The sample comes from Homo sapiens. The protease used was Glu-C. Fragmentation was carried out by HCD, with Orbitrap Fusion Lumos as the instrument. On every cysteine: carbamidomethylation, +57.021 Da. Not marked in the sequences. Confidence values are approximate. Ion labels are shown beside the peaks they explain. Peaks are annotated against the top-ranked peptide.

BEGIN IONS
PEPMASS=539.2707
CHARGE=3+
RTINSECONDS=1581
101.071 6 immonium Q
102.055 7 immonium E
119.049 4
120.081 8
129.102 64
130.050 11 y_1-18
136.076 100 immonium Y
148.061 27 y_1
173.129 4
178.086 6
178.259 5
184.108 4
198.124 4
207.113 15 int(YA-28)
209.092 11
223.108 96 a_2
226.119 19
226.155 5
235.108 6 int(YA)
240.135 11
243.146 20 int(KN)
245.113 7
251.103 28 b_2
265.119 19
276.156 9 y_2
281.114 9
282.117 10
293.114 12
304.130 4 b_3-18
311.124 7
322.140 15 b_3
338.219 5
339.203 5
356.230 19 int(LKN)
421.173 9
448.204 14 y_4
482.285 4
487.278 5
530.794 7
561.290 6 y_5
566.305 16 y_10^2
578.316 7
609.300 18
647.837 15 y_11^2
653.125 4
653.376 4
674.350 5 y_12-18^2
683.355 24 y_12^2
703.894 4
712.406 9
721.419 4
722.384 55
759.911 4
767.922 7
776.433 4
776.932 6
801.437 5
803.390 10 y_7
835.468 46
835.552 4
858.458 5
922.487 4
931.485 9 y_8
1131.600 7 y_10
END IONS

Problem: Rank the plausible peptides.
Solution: SYAYSLKNQIGDKE (0.99)